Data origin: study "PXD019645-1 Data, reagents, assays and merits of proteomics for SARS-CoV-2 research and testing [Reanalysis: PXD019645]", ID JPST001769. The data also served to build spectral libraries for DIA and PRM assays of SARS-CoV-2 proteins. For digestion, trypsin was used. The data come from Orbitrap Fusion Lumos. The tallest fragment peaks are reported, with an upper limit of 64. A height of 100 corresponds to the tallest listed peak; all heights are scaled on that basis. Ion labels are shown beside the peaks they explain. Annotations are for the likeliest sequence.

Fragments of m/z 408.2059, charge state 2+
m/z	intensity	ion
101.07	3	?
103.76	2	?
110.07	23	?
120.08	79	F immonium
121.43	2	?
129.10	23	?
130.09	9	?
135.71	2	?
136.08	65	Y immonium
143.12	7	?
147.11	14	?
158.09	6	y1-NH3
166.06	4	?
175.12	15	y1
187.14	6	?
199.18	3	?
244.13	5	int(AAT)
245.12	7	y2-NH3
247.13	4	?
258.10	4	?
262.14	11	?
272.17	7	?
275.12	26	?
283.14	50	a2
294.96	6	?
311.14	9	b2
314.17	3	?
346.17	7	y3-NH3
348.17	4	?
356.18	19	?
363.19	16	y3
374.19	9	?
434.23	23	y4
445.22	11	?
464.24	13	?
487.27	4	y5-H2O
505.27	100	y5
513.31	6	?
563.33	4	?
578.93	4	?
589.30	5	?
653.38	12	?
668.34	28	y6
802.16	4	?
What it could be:
- FYAATSR (confidence 98%)
Mods: none; Chemical formula: C37H54N10O11; Calculated monoisotopic mass: 814.3974 Da; Precursor mass error: -0.1 ppm; Cleavages seen: 5 of 6; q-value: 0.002; Observed mass: 814.397 Da